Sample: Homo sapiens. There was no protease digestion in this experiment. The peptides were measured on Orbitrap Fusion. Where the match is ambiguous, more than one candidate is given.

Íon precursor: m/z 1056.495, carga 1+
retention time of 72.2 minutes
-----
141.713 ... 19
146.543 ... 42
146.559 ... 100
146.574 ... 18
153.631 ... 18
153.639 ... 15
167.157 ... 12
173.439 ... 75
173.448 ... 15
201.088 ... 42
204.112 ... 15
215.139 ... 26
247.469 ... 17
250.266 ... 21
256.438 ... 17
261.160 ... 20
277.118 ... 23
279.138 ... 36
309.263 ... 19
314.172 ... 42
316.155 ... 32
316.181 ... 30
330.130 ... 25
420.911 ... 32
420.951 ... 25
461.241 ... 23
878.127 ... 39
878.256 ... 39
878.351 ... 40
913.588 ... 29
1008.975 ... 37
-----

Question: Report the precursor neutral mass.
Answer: A neutral mass of 1055.488 Da follows from (m/z − 1.00728) × 1.

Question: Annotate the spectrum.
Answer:
279.138: y2 +M(ox)L
201.088: b2 +AE
314.172: b3 +I
461.241: b4 +F
215.139: y2-CH4SO

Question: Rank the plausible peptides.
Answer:
* AEIFETSM(ox)L: 0.98

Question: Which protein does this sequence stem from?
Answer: Tyrosine-protein kinase JAK1 (JAK1, P23458), residues 283 to 291.

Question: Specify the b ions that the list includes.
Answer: b2, b3 and b4.